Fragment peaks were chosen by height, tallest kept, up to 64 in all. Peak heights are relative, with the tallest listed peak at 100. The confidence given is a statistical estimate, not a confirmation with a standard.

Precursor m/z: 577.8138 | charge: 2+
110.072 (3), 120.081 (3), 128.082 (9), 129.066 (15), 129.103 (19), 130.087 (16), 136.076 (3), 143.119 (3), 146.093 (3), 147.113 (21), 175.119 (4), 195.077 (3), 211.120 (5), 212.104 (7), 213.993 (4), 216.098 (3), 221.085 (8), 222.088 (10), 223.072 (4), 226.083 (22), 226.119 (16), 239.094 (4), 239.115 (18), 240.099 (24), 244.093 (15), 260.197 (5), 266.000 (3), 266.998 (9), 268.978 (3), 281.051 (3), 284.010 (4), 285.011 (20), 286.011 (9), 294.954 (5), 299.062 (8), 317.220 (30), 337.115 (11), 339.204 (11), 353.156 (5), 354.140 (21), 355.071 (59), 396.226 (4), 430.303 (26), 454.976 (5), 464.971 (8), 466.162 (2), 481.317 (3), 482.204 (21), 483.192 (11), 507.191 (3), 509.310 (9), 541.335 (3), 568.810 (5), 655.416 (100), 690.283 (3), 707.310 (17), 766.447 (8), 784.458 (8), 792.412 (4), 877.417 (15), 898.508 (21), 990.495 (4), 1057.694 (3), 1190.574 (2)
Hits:
- QQNEPQLGLK (prob. 99%)
Formula: C49H83N15O17
Protein's organism: Homo sapiens
Order not shown by the fragments: P5-Q6
Peak assignments:
129.10	y1-H2O
130.09	y1-NH3
147.11	y1
216.10	int. NE-CO
226.08	int. NE-H2O
226.12	int. PQ
239.12	b2-H2O
240.10	b2-NH3
244.09	int. NE
260.20	y2
317.22	y3
339.20	int. PQL
353.16	b3-H2O
354.14	b3-NH3
396.23	int. PQLG
430.30	y4
482.20	b4-H2O
509.31	int. PQLGL
541.34	y5-NH3
568.81	precursor-H2O^2
655.42	y6
707.31	b6-H2O
766.45	y7-H2O
784.46	y7
877.42	b8-H2O
898.51	y8
990.50	b9-H2O

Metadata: The analysed material came from Homo sapiens. MS2 fragmentation method: HCD.